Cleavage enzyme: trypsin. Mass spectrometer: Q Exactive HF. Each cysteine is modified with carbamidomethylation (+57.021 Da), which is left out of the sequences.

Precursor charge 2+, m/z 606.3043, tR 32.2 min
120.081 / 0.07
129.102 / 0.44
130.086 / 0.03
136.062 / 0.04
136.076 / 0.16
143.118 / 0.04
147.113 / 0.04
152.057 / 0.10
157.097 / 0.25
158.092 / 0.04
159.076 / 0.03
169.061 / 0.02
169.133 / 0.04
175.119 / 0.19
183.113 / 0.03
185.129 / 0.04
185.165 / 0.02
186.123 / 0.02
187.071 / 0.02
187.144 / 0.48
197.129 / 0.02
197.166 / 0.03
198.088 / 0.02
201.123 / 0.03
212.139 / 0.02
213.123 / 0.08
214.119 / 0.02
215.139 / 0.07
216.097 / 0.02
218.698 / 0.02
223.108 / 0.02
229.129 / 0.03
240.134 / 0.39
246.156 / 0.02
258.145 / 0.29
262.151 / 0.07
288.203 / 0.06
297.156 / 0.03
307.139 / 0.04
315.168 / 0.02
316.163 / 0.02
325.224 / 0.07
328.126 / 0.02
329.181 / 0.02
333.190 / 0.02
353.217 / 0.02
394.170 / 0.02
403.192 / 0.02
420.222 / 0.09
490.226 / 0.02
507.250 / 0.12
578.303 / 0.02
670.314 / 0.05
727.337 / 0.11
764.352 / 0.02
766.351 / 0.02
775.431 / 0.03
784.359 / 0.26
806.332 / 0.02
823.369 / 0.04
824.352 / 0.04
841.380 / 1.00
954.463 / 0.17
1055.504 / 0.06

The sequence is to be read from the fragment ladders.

Taking the precursor at m/z 606.3043 with its charge of 2+, we get a neutral mass of 1210.594 Da.

y ions: C-terminus first, starting mass water plus a proton (19.018):
y1 175.119: +156.101 = R
y2 246.156: +71.037 = A
y3 333.190: +87.034 = S
y4 420.222: +87.032 = S
y5 507.250: +87.028 = S
y6 670.314: +163.064 = Y
y7 727.337: +57.023 = G
y8 784.359: +57.022 = G
y9 841.380: +57.021 = G
y10 954.463: +113.083 = L/I
y11 1055.504: +101.041 = T
Step from the final y ion to the whole peptide (MH+): 156.10 = maybe R, or G + V; order not shown

b series (read from the N-terminus; start 1.007, a proton):
b? 157.097: +156.090 = maybe R, or G + V; order not shown
b? 258.145: +101.048 = T

That gives (156.090 Da)TLGGGYSSSAR; these steps do not settle the rest. Read L as L or I.

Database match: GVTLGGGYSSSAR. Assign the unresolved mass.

The gap of 156.090 is GV, calculated 156.090.
The peptide's calculated mass is 1210.594 Da.

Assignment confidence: very high, 99%
Ions assigned: 175.119 [y1]; 246.156 [y2]; 333.190 [y3]; 420.222 [y4]; 507.250 [y5]; 670.314 [y6]; 727.337 [y7]; 784.359 [y8]; 841.380 [y9]; 954.463 [y10]; 1055.504 [y11]; 157.097 [b2]; 258.145 [b3]; 158.092 [y1-NH3]; 229.129 [y2-NH3]; 316.163 [y3-NH3]; 403.192 [y4-NH3]; 490.226 [y5-NH3]; 766.351 [y8-H2O]; 823.369 [y9-H2O]; 824.352 [y9-NH3]; 240.134 [b3-H2O]; 353.217 [b4-H2O]; 129.102 [a2]; 159.076 [internal SA]; 183.113 [internal VT-H2O]; 187.144 [internal TL-CO]; 197.129 [internal TL-H2O]; 201.123 [internal VT]; 215.139 [internal TL]; 329.181 [internal TLGG]; 136.076 [Y immonium]